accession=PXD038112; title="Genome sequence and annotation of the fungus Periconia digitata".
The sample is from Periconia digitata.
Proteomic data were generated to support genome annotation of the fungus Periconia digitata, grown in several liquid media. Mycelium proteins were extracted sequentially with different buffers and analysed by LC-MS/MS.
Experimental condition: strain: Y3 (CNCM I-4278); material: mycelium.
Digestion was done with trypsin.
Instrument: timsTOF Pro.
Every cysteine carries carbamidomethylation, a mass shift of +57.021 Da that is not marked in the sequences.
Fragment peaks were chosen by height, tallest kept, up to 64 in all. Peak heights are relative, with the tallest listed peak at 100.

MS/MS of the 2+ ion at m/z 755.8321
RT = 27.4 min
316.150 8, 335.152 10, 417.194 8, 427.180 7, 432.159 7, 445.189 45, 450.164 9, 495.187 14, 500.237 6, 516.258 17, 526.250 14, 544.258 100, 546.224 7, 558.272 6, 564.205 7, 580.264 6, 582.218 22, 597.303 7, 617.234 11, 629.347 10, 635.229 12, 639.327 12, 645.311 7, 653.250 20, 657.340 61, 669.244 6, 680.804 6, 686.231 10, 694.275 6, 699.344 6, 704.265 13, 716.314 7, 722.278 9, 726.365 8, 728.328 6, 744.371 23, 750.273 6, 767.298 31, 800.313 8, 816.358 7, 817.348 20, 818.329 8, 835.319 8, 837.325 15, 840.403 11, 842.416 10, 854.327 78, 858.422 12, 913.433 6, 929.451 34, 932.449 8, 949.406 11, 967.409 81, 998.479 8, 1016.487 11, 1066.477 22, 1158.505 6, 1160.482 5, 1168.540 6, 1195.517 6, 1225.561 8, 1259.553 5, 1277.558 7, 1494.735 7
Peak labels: b3 at 316.15 | y3 at 335.15 | a4 at 417.19 | b4-H2O at 427.18 | b4 at 445.19 | int SCTT at 450.16 | y4 at 495.19 | b5-H2O at 526.25 | b5 at 544.26 | y5-H2O at 564.21 | y5 at 582.22 | a6 at 629.35 | b6-H2O at 639.33 | y6 at 653.25 | b6 at 657.34 | b7-H2O at 726.37 | b7 at 744.37 | y7-NH3 at 750.27 | y7 at 767.30 | b8-H2O at 840.40 | y8 at 854.33 | b8 at 858.42 | b9 at 929.45 | y9-H2O at 949.41 | y9 at 967.41 | b10-H2O at 998.48 | b10 at 1016.49 | y10 at 1066.48 | b11-H2O at 1158.51 | y11 at 1195.52 | b12-H2O at 1259.55 | b12 at 1277.56
Suggested sequence: SDIEVLSNASCTTN [99%]
Modifications: only the fixed ones
Monoisotopic mass: 1509.6617 Da
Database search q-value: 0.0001
Species: Periconia digitata
Neutral mass: 1509.650 Da
Specificity: one end was not made by the enzyme
Order not fixed by the main ion series: S1-I3, T13-N14